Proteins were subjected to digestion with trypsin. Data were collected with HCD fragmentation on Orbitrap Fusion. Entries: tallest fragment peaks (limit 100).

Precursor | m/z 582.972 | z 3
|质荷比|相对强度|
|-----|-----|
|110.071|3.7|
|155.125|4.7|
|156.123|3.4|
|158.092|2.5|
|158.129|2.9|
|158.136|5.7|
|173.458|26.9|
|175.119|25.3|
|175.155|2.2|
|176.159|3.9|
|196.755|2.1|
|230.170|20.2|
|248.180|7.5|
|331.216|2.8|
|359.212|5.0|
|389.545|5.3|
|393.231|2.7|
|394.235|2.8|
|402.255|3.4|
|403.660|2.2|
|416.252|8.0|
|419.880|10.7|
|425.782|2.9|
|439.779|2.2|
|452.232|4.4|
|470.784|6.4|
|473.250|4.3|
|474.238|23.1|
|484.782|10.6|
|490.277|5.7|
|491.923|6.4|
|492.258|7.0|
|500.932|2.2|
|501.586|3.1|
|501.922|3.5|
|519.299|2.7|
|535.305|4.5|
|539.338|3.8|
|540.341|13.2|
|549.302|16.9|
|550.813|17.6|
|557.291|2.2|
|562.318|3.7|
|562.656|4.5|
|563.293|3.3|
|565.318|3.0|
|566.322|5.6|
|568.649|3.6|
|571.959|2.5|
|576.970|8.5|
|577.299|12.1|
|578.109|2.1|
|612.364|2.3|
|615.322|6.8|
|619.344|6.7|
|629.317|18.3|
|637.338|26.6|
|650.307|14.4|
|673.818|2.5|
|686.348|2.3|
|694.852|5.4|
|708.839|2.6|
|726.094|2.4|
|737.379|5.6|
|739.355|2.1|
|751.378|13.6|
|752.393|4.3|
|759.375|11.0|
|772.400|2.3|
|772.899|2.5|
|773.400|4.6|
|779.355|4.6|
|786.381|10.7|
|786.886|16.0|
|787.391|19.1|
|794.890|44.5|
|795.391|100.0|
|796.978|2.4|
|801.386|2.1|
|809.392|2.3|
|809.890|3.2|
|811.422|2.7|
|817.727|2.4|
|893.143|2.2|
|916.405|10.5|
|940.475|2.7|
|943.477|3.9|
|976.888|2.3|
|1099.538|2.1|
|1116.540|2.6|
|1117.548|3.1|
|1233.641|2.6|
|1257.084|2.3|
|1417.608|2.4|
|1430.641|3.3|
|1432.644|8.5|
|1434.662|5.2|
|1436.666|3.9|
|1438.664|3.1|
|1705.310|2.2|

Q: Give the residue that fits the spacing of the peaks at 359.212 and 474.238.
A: The separation is 115.026, consistent with aspartate (D) at residue mass 115.027.

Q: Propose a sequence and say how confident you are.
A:
- [TMT6plex]-EDK[TMT6plex]HEC[Carbamidomethyl]PFAR (secure)

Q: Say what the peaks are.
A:
ion	m/z
y1	175.119
y4	490.277
y5	650.307
y6	779.355
y7	916.405
y8^2	637.338
y9^2	694.852
b1	359.212
b2	474.238
b3^2	416.252
b4^2	484.782
b5^2	549.302
b6^2	629.317
b8^2	751.378
y1-17	158.092
y4-17	473.250
a1	331.216
prec-18^3	576.970
prec-17^3	577.299
imm H	110.071
tag ion	230.170